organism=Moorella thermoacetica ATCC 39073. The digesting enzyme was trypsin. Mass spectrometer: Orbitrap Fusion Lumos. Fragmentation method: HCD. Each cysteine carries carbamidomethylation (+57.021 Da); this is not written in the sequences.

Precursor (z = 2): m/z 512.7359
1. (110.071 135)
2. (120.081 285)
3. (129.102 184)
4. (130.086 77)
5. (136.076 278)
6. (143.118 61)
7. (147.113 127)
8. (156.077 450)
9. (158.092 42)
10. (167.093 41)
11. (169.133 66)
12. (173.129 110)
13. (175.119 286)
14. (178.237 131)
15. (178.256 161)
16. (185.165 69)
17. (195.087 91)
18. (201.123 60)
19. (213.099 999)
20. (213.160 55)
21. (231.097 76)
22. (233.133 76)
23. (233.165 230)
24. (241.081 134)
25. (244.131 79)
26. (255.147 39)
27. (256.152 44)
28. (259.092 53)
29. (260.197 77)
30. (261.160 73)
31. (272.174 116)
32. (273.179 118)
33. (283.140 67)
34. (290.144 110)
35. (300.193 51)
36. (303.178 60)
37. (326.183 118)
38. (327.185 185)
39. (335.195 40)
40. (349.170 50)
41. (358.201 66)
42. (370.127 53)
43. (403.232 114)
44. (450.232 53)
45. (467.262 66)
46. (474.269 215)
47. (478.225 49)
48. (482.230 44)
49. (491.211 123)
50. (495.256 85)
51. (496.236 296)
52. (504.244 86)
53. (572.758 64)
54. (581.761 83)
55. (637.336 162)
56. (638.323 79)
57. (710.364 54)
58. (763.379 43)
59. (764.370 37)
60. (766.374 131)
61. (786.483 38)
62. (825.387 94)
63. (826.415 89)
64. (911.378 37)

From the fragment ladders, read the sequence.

The precursor appears at m/z 512.7359 with charge 2+; its neutral mass is 1023.457 Da.

From the C-terminus, the y series, with water plus one proton (19.018) as its origin:
y1 175.119: +156.101 = R
y2 290.144: +115.025 = D
y3 403.232: +113.088 = L/I
y4 474.269: +71.037 = A
y5 637.336: +163.067 = Y
y6 766.374: +129.038 = E
MH+ minus the last y ion: 258.09 = possibly E + E

These steps get as far as (258.09 Da)EYALDR, leaving the gaps open. L stands for leucine or isoleucine, which have the same mass.

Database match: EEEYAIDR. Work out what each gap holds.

258.09: EE, 258.085 by calculation
Peptide mass: 1023.451 Da (calculated).

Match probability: 0.99
What each peak is: 175.12 y1, 290.14 y2, 403.23 y3, 474.27 y4, 637.34 y5, 766.37 y6, 259.09 b2, 158.09 y1-NH3, 241.08 b2-H2O, 370.13 b3-H2O, 231.10 a2, 136.08 imm Y